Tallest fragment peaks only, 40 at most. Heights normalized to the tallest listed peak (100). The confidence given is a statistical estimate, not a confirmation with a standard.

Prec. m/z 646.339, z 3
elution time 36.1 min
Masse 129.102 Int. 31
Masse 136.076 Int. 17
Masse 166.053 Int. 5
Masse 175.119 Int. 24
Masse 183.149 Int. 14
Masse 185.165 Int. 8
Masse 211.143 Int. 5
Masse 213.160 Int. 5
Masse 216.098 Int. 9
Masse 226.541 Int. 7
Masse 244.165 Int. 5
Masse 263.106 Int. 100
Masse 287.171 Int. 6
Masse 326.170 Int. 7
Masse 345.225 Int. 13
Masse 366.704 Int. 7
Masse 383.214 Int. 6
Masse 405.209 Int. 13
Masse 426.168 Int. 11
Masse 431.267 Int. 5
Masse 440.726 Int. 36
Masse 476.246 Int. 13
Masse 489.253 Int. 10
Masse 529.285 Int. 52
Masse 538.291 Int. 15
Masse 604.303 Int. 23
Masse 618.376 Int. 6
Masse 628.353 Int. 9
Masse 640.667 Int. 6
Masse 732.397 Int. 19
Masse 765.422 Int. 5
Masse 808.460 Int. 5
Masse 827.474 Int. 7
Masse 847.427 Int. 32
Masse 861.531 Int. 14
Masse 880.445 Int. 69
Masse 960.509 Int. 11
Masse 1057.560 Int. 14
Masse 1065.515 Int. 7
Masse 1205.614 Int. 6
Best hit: MRIHINDPLDKQATER (0.99)
Elemental formula: C81H137N27O26S | Matched intensity: 59% | Backbone bonds with an ion: 10 of 15 | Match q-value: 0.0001 | Organism: Fervidobacterium pennivorans | Neutral mass: 1935.995 Da | Order taken from the database: M1-H4, I5-N6, T14-E15
Peak annotations:
175.119,y1
405.209,y3
476.246,y4
604.303,y5
732.397,y6
366.704,y6++
847.427,y7
960.509,y8
1057.560,y9
529.285,y9++
538.291,b4
765.422,b6
383.214,b6++
880.445,b7
440.726,b7++
489.253,b8++
1205.614,b10
640.667,precursor-NH3+++
183.149,int. PL-CO
211.143,int. PL
326.170,int. DPL

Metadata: The sample is from Fervidobacterium pennivorans DSM 9078. Sample conditions: strain: DSM 9078; genome: CP003260. The proteins underwent trypsin digestion. Recorded on Orbitrap Exploris 480.